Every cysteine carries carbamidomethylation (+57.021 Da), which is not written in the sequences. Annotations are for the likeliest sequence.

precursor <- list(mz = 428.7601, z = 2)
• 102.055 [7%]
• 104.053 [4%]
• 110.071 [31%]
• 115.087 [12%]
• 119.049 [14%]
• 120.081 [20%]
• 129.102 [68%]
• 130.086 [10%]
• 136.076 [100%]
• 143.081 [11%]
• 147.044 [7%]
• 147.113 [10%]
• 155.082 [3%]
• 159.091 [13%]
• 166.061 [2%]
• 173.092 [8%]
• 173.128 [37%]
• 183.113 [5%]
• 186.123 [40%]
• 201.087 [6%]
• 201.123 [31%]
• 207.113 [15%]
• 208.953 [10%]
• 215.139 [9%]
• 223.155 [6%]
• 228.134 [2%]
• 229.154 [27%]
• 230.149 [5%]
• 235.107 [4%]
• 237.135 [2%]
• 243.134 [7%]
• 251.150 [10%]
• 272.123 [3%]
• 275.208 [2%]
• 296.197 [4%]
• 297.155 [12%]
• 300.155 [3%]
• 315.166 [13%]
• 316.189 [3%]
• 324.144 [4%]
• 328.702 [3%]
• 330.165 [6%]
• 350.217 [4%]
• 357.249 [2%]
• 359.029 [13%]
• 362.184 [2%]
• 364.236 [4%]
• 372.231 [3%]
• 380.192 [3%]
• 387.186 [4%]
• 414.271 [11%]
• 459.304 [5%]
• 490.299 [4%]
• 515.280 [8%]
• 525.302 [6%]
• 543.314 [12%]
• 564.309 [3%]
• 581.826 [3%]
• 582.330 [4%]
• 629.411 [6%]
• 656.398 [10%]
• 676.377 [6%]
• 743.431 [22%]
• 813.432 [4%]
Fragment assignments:
102.055 → imm. E
129.102 → y(1)-18
130.086 → y(1)-17
147.113 → y(1)
173.128 → a(2)
183.113 → b(2)-18
201.123 → b(2)
300.155 → ELG internal
328.702 → y(6)^2+
330.165 → b(3)
357.249 → y(3)
387.186 → SELG internal
414.271 → y(4)
656.398 → y(6)
743.431 → y(7)
Call: ISELGLPK
Estimated confidence: 0.99
Modifications: none; Mass error: -1.1 ppm; Explained intensity: 32%; Bond coverage: 6 of 7; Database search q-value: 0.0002; Protein match: Collagenase 3 (MMP13, P45452); Species: Homo sapiens; Neutral mass: 855.506 Da

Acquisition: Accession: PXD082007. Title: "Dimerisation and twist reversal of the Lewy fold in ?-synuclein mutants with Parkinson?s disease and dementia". Sample origin: Homo sapiens. Sarkosyl-insoluble pellets dissolved in hexafluoroisopropanol, dried, reduced/alkylated in urea, digested with Lys-C then trypsin, desalted on C18/Poros R3 stage tips; label-free LC-MS/MS on Q Exactive Plus Orbitrap. Sample details: material: brain; extract: sarkosyl-insoluble fraction; method: label-free LC-MS/MS, Q Exactive Plus. Proteins were subjected to digestion with trypsin. Fragmentation used: HCD.